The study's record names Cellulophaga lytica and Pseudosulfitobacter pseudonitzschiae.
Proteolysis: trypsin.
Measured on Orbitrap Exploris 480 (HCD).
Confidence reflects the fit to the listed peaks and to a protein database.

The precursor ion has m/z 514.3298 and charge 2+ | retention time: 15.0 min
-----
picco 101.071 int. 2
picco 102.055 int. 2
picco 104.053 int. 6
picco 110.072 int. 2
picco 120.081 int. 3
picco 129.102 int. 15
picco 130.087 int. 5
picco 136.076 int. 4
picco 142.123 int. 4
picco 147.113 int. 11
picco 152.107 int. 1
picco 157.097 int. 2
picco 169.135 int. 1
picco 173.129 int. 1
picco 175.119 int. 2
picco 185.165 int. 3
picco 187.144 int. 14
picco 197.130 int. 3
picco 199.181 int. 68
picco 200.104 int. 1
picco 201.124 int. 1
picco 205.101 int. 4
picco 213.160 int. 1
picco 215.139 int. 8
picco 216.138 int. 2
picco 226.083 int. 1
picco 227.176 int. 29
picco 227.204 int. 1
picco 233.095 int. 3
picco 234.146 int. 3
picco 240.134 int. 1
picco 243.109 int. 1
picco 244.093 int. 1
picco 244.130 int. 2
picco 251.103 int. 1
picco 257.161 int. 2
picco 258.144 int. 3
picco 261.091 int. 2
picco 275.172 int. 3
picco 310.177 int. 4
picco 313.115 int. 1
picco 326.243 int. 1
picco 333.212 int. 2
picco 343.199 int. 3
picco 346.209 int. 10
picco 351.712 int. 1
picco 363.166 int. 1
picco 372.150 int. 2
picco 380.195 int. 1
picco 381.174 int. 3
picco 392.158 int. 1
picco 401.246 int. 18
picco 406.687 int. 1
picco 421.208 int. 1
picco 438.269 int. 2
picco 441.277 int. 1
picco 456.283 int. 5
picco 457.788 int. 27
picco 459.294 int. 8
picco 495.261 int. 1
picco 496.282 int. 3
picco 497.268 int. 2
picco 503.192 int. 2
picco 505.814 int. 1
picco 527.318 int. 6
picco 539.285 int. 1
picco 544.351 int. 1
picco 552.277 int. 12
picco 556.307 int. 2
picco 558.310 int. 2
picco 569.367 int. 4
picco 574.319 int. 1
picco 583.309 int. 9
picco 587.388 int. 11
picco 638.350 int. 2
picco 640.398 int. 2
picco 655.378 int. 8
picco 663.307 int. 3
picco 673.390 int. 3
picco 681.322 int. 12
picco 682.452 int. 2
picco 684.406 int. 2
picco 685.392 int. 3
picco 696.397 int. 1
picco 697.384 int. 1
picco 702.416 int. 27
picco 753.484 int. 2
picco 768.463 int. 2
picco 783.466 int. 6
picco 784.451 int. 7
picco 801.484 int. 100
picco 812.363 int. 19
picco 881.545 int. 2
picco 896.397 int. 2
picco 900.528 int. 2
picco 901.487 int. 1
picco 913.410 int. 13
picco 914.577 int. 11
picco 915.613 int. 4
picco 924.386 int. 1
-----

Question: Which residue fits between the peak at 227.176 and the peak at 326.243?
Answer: The observed gap, 99.067, agrees with the residue mass of valine (V), 99.068.

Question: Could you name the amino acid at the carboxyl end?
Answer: K (lysine).

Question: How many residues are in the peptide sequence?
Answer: Residues: 9.

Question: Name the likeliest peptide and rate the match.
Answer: IIVDKIAQK
Confidence: firm
Other possibilities: none found

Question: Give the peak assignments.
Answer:
* 801.484 = y7
* 199.181 = a2
* 227.176 = b2
* 702.416 = y6
* 457.788 = y8++
* 401.246 = y7++
* 129.102 = y1-H2O
* 914.577 = y8
* 147.113 = y1
* 587.388 = y5
* 346.209 = y3
* 459.294 = y4
* 784.451 = y7-NH3
* 783.466 = y7-H2O
* 456.283 = IVDK internal
* 130.087 = y1-NH3
* 569.367 = b5
* 185.165 = IV-CO internal
* 275.172 = y2
* 685.392 = y6-NH3
* 258.144 = y2-NH3
* 343.199 = y6-NH3++
* 244.130 = DK internal
* 753.484 = b7
* 101.071 = imm(Q)
* 257.161 = y2-H2O
* 684.406 = y6-H2O
* 333.212 = b6-NH3++
* 682.452 = b6
* 881.545 = b8
* 505.814 = precursor-NH3++
* 326.243 = b3
* 213.160 = IV internal
* 351.712 = y6++
* 200.104 = AQ internal
Probable co-eluting peptide: ITMEGGQYK [z=2] - b2 215.139, y2 310.177, y4 495.261, y5 552.277, y6 681.322, y7 812.363, y8 913.410